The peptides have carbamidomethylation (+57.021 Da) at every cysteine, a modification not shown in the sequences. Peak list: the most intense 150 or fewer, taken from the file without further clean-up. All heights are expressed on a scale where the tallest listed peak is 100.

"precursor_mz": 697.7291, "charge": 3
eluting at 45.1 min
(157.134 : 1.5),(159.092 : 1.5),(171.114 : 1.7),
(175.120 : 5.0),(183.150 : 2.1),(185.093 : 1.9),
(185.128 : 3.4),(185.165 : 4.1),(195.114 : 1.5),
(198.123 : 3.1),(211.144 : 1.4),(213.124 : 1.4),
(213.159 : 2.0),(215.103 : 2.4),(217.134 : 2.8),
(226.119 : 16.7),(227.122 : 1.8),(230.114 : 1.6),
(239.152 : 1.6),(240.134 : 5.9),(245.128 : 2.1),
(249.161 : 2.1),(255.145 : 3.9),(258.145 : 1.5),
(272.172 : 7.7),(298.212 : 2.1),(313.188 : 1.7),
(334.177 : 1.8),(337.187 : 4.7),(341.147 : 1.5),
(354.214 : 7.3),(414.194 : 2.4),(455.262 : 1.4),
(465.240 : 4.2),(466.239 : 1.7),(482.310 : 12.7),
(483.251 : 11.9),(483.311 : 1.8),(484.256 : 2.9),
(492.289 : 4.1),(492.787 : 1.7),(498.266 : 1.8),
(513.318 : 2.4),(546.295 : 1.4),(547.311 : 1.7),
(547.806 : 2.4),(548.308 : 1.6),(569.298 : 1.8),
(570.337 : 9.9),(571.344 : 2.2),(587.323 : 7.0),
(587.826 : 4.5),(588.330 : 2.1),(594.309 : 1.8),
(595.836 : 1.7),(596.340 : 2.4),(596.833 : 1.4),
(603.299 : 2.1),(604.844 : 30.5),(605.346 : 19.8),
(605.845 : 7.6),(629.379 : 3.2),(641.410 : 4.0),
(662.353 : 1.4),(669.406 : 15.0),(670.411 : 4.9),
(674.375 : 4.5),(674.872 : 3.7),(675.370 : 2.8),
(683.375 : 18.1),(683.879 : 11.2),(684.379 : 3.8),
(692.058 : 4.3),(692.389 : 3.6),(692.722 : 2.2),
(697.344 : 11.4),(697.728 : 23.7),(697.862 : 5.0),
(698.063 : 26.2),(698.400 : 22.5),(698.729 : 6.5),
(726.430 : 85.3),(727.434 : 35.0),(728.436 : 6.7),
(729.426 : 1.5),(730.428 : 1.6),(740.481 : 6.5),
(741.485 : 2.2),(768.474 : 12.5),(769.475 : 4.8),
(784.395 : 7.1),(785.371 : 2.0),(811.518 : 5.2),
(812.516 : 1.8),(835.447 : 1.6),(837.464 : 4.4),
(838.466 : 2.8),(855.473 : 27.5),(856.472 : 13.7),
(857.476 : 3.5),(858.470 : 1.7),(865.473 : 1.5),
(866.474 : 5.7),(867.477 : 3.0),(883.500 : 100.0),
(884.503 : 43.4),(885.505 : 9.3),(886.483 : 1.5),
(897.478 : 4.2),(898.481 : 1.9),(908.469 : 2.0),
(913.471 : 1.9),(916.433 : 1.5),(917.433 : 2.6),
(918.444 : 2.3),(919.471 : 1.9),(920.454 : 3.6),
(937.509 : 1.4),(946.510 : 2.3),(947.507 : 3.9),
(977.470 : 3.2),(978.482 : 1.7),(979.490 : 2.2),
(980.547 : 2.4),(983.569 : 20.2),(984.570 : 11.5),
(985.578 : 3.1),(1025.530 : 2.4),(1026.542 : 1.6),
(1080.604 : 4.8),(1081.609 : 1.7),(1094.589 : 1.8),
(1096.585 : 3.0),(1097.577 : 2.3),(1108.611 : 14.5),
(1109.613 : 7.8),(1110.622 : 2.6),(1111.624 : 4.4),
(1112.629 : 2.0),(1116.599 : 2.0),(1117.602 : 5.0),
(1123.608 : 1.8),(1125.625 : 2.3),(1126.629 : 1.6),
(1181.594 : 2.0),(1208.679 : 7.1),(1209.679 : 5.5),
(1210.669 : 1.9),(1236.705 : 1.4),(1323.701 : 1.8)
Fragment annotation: [(171.114, "internal GL"), (175.120, "y1"), (183.150, "internal PL-CO"), (198.123, "internal PQ-CO"), (211.144, "internal PL"), (215.103, "internal VD"), (217.134, "internal PF-CO"), (226.119, "internal PQ"), (227.122, "internal PQ M+1"), (240.134, "internal KE-H2O"), (245.128, "internal PF"), (255.145, "y2-NH3"), (258.145, "internal KE"), (272.172, "y2"), (341.147, "internal DPQ"), (354.214, "internal PQK"), (482.310, "y4"), (483.311, "y4 M+1"), (492.289, "y8 2+"), (492.787, "y8 2+ M+1"), (513.318, "b5"), (546.295, "b11-NH3 2+"), (547.311, "y9-H2O 2+"), (547.806, "y9-NH3 2+"), (548.308, "y9-NH3 2+ M+1"), (570.337, "b6"), (571.344, "b6 M+1"), (595.836, "y10-H2O 2+"), (596.340, "y10-H2O 2+ M+1"), (604.844, "y10 2+"), (605.346, "y10 2+ M+1"), (605.845, "y10 2+ M+2"), (629.379, "y5"), (641.410, "a7"), (662.353, "y11 2+"), (669.406, "b7"), (670.411, "b7 M+1"), (674.375, "b13-H2O 2+"), (674.872, "b13-H2O 2+ M+1"), (675.370, "b13-H2O 2+ M+2"), (683.375, "b13 2+"), (683.879, "b13 2+ M+1"), (684.379, "b13 2+ M+2"), (692.058, "precursor-NH3 3+"), (692.389, "precursor-NH3 3+ M+1"), (692.722, "precursor-NH3 3+ M+2"), (697.728, "precursor 3+"), (698.063, "precursor 3+ M+1"), (698.400, "precursor 3+ M+2"), (698.729, "precursor 3+ M+3"), (726.430, "y6"), (727.434, "y6 M+1"), (728.436, "y6 M+2"), (740.481, "a8"), (741.485, "a8 M+1"), (768.474, "b8"), (769.475, "b8 M+1"), (837.464, "y7-H2O"), (838.466, "y7-H2O M+1"), (855.473, "y7"), (856.472, "y7 M+1"), (857.476, "y7 M+2"), (866.474, "b9-NH3"), (867.477, "b9-NH3 M+1"), (883.500, "b9"), (884.503, "b9 M+1"), (885.505, "b9 M+2"), (980.547, "b10"), (983.569, "y8"), (984.570, "y8 M+1"), (985.578, "y8 M+2"), (1108.611, "b11"), (1109.613, "b11 M+1"), (1110.622, "b11 M+2"), (1111.624, "y9"), (1112.629, "y9 M+1"), (1208.679, "y10"), (1209.679, "y10 M+1"), (1236.705, "b12"), (1323.701, "y11")]
Rank 1: RGLSVGVVDPQKEPFPLPR
Posterior probability: 99%
Next best: nothing close
Molecular formula: C95H155N27O26
Theoretical neutral mass: 2090.1637 Da
Precursor mass error: +0.9 ppm
Matched intensity: 80%
Bonds covered: 13 of 18
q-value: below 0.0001
From protein: 3-(3-hydroxy-phenyl)propionate hydroxylase, FAD/NAD(P)-binding (FRAAL2325, Q0RNB5)
Species: Frankia alni
Precursor neutral mass: 2090.165 Da
Order taken from the database: R1-V5, P16-L17

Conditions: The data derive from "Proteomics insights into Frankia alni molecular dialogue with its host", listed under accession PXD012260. This sample is of Frankia alni ACN14a origin. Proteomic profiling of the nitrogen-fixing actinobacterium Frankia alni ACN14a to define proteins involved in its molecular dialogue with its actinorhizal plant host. Digestion was done with trypsin. These spectra were measured on Q Exactive.